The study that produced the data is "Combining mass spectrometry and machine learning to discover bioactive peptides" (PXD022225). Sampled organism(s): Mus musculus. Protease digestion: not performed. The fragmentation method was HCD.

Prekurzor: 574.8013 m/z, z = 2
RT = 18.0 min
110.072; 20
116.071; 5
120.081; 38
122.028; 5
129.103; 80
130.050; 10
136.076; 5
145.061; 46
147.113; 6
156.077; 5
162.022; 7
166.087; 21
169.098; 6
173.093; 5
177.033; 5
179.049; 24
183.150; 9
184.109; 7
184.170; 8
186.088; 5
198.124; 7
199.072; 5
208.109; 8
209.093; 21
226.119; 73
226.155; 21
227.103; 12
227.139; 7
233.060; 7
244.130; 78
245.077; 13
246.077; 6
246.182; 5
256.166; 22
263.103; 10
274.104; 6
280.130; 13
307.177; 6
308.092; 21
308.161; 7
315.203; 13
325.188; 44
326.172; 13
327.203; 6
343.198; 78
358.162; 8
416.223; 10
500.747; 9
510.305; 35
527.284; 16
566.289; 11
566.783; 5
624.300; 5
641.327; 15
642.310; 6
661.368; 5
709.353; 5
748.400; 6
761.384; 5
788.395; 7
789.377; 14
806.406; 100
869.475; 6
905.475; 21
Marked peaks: 806.406 y7; 343.198 b3; 244.130 b2; 226.119 b2-H2O; 325.188 b3-H2O; 120.081 Imm-F; 226.155 internal-PK; 166.087 y1; 905.475 y8; 527.284 internal-PKTAE; 641.327 internal-PKTAEN; 789.377 y7-NH3; 326.172 b3-NH3; 315.203 a3; 280.130 y2; 227.103 b2-NH3; 566.289 prec-NH3^2; 263.103 y2-NH3; 788.395 y7-H2O; 869.475 b8; 327.203 internal-PKT; 173.093 internal-TA; 709.353 y6
Possible sequences: {"DKVPKTAENF": "99%"}
PTMs: none; Formula: C51H81N13O17; Share of listed intensity explained: 56%; Cleavages seen: 5 of 9; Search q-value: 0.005; Protein: Peptidyl-prolyl cis-trans isomerase A (Ppia, P17742); Taxon: Mus musculus; Order not fixed by the main ion series: D1-K2, K5-E8